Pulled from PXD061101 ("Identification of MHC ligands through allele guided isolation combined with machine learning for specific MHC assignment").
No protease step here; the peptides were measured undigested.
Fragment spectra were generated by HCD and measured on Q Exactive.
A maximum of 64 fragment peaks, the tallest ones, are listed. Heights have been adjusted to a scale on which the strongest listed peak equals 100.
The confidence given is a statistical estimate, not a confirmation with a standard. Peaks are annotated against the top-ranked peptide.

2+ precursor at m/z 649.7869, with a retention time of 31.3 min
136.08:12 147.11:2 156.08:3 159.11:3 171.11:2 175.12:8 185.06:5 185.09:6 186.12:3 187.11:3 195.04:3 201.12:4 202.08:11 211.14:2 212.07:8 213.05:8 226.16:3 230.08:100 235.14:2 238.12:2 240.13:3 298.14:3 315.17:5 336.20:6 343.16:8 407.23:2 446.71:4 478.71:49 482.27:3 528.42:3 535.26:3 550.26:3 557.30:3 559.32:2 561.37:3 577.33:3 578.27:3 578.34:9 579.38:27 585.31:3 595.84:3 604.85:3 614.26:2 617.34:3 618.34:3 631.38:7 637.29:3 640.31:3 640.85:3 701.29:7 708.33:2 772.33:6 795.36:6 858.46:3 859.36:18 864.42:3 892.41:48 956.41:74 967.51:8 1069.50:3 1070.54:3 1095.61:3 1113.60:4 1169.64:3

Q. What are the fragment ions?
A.
y1 175.12
y4 614.26
y5 701.29
y6 772.33
y7 859.36
y8 956.41
y8^2 478.71
y9 1069.50
y9^2 535.26
b2 230.08
b3 343.16
y4-64 550.26
y5-64 637.29
y6-64 708.33
y7-64 795.36
y8-64 892.41
y8-64^2 446.71
b2-18 212.07
b2-17 213.05
a2 202.08
a3 315.17
internal-PS 185.09
internal-LP 211.14
immonium Y 136.08

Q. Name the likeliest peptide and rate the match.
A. {"DNLPSASM(ox)YER": "99%"}

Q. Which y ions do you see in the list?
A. y1, y4, y5, y6, y7, y8 and y9.

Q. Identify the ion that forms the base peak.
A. At m/z 230.08: b2, corresponding to the first 2 residues (DN), charge 1+.

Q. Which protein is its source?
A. Peptidylprolyl isomerase domain and WD repeat-containing protein 1 (PPWD1, Q96BP3), residues 75 to 85.

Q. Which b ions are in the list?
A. b2 and b3.